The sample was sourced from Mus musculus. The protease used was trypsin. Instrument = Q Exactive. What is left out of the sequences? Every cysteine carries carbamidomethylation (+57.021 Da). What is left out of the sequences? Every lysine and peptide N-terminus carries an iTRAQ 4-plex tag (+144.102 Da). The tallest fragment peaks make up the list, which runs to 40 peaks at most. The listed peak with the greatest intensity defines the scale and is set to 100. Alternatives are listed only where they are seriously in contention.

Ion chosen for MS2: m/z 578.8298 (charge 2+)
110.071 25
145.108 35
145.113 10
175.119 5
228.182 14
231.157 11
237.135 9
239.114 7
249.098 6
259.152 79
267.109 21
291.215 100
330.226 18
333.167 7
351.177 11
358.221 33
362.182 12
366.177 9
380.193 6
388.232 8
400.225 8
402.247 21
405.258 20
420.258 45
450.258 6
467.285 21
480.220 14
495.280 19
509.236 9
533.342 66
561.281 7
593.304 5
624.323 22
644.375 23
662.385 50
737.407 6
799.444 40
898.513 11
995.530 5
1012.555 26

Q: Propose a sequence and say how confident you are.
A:
- NVHELEK [high]

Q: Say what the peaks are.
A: 110.071 immonium H, 145.108 cleaved tag, 231.157 a1, 237.135 int(VH), 239.114 int(HE-CO), 249.098 int(HE-H2O), 259.152 b1, 267.109 int(HE), 291.215 y1, 330.226 a2, 358.221 b2, 362.182 int(HEL-H2O), 366.177 int(VHE), 380.193 int(HEL), 400.225 y5++, 402.247 y2-H2O, 420.258 y2, 467.285 a3, 495.280 b3, 509.236 int(HELE), 533.342 y3, 624.323 b4, 644.375 y4-H2O, 662.385 y4, 737.407 b5, 799.444 y5, 898.513 y6

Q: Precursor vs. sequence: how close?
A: By calculation the m/z is 578.8319, which means an error of -3.6 ppm.